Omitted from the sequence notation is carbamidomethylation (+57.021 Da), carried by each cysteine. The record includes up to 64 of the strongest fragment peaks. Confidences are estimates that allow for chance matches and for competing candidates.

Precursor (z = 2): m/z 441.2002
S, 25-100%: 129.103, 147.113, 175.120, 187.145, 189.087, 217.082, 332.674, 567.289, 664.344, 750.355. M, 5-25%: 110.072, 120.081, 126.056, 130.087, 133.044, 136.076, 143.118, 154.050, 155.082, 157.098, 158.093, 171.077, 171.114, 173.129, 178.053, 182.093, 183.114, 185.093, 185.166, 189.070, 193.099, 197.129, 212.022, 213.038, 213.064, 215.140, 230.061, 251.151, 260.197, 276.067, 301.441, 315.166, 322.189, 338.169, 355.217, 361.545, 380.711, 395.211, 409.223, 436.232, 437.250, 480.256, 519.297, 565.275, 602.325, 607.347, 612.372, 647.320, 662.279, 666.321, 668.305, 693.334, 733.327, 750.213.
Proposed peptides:
1) MGQENFR, almost certain, 99%
Elemental formula: C36H56N12O12S; Theoretical neutral mass: 880.3861 Da; Cleavages seen: 6 of 6; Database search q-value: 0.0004
Labelled peaks: 120.081 Imm-F; 158.093 y1-NH3; 175.120 y1; 189.070 b2; 322.189 y2; 338.169 y5-H2O 2+; 436.232 y3; 565.275 y4; 693.334 y5; 733.327 y6-NH3; 750.355 y6

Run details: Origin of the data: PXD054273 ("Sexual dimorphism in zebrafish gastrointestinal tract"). The sample was taken from Danio rerio. GI tract homogenized in 1% SDS with sonication; proteins run ~2 cm into 12% SDS-PAGE, in-gel reduction, alkylation and trypsin digestion; peptides extracted with formic acid/acetonitrile; label-free LC-MS/MS on Q Exactive HF. Sample conditions: material: gastrointestinal tract. The proteins had been digested by trypsin. The instrument in this experiment was Q Exactive HF; ions were fragmented by HCD.